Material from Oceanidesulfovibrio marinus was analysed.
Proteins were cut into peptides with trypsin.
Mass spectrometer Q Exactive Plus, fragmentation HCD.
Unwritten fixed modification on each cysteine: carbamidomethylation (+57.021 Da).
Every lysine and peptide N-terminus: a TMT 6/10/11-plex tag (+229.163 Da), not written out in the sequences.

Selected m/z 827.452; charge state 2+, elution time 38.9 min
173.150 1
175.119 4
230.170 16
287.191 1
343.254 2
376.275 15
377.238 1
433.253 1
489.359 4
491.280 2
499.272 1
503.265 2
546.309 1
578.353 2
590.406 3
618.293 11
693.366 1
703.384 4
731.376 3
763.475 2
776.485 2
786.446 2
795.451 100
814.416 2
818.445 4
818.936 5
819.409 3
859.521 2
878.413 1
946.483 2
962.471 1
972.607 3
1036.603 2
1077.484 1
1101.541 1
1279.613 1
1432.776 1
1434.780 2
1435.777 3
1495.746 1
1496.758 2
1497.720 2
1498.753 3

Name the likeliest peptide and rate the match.
GSEDIM[Oxidation]WTIK (0.99)

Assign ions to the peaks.
whole tag = 230.170, b1 = 287.191, y1 = 376.275, y2 = 489.359, b3 = 503.265, y3 = 590.406, b4 = 618.293, a5 = 703.384, b5 = 731.376, y4 = 776.485, prec-CH4SO^2 = 795.451, b6-CH4SO = 814.416, prec-H2O^2 = 818.445, prec-NH3^2 = 818.936, y5-CH4SO = 859.521, b6 = 878.413, y6-CH4SO = 972.607, y6 = 1036.603, b8-CH4SO = 1101.541

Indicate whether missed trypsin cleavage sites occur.
None were missed.

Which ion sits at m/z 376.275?
m/z 376.275 is assigned as y1, that is, the last residue (K), charge 1+.